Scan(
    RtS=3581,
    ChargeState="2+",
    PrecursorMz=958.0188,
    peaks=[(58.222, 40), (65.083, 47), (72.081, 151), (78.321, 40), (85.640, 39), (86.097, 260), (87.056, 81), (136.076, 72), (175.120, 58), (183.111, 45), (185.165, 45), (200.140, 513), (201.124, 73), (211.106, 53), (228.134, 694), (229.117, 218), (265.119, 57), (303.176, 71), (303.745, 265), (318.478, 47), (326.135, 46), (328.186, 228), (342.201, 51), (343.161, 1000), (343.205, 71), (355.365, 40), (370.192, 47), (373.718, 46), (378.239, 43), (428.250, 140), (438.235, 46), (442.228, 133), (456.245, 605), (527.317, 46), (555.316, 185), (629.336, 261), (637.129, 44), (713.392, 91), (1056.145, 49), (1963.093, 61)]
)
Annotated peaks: [(175.120, "y1"), (303.176, "y2"), (629.336, "y5"), (228.134, "b2"), (343.161, "b3"), (456.245, "b4"), (555.316, "b5"), (211.106, "b2-NH3"), (326.135, "b3-NH3"), (438.235, "b4-H2O"), (87.056, "a1"), (200.140, "a2"), (428.250, "a4"), (527.317, "a5"), (183.111, "int. LS-H2O"), (201.124, "int. LS"), (229.117, "int. ID"), (265.119, "int. YT"), (328.186, "int. DLV"), (342.201, "int. IDL"), (72.081, "Imm-V"), (86.097, "Imm-L/I"), (136.076, "Imm-Y")]
Top candidate: NIDLVYTPGLSLPTQQR [probable]
Chemical formula: C85H139N23O27
Theoretical neutral mass: 1914.0211 Da
Precursor error: +1.0 ppm
Matched intensity: 81%
Protein: DUF1542 domain-containing protein (FTRO_0010680, A0A3F3GW66)
Organism: Fructobacillus tropaeoli
Observed mass: 1914.023 Da

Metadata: The specimen is from Fructobacillus tropaeoli. The sample: strain: CRL 2034; material: cell-free extract; medium: MRSf; time: 24 h growth; extract: size-exclusion chromatography selenium peak fraction, trypsin digest. Protease for the digest: trypsin. MS/MS on Q Exactive HF, fragmentation by HCD.